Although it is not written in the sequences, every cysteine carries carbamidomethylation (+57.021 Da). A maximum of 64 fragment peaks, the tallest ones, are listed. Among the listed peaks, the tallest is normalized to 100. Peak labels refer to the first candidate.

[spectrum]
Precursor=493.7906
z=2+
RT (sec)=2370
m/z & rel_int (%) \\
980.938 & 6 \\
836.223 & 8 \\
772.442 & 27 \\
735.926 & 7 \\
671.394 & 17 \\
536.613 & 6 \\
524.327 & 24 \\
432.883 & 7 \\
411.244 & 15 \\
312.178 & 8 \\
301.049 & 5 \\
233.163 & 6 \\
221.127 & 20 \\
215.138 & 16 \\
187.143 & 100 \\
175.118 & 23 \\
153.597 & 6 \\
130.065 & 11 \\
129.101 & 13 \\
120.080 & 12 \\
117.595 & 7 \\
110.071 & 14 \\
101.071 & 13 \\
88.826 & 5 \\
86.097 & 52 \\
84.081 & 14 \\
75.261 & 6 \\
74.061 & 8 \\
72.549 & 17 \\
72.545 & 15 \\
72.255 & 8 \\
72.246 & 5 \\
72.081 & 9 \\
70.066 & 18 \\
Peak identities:
187.14  a_2
86.10  L/I immonium
772.44  y_6
524.33  y_4
175.12  y_1
671.39  y_5
215.14  b_2
411.24  y_3
110.07  H immonium
120.08  F immonium
72.08  V immonium
312.18  y_2
74.06  a_1
Match: TLTFLVHR
How sure: firm, 99%
Molecular formula: C46H75N13O11; Calculated mass: 985.5709 Da; Share of listed intensity explained: 62%; Backbone bonds with an ion: 6 of 7; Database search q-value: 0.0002; Source protein: Bifunctional uridylyltransferase/uridylyl-removing enzyme (glnD, A0A0K2GAR8); Position in protein: 535-542; Precursor neutral mass: 985.567 Da; Residues whose order the peaks leave open: T1-L2

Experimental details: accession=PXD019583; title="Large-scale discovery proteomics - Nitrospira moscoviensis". The specimen is from Nitrospira moscoviensis. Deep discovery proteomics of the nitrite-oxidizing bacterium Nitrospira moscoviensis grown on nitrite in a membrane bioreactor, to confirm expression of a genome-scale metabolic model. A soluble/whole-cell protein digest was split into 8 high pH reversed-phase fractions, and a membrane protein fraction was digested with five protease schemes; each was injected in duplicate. Sample details: run type: fraction series; strain: M-1; genome: NZ_CP011801.1; material: cells; medium: NOB mineral salts medium with nitrite; setting: membrane bioreactor, steady state; extract: soluble protein fraction, high pH reversed-phase fractionated; fraction: high pH fraction 7. Enzyme: trypsin. MS instrument: Q Exactive.